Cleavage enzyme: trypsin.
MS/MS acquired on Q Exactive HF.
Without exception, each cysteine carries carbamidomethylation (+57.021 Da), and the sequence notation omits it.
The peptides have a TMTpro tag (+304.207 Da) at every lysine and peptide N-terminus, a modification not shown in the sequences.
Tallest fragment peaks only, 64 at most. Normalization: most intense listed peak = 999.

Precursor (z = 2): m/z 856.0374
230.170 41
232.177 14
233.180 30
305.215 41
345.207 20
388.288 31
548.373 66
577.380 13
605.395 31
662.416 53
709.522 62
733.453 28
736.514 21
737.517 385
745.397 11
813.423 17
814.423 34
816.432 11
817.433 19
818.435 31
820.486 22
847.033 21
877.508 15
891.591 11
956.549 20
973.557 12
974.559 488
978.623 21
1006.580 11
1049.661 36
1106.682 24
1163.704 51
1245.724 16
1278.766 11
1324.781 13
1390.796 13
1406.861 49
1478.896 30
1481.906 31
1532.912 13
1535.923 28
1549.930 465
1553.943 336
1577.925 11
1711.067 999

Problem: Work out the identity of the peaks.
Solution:
tag ion	305.215
y2	548.373
y3	605.395
y4	662.416
a1	709.522
y5	733.453
b1	737.517
y6	820.486
p-H2O^2	847.033
y7	877.508
b3	891.591
y8-H2O	956.549
y8	974.559
b4	978.623
b5	1049.661
b6	1106.682
b7	1163.704
p	1711.067

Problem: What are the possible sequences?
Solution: KPGSAGGPK
ID confidence: 99%

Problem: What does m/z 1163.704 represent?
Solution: mz=1163.704; ion=b7; description=the first 7 residues (KPGSAGG), charge 1+

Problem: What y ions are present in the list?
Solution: y2, y3, y4, y5, y6, y7 and y8.

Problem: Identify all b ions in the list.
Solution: b1, b3, b4, b5, b6 and b7.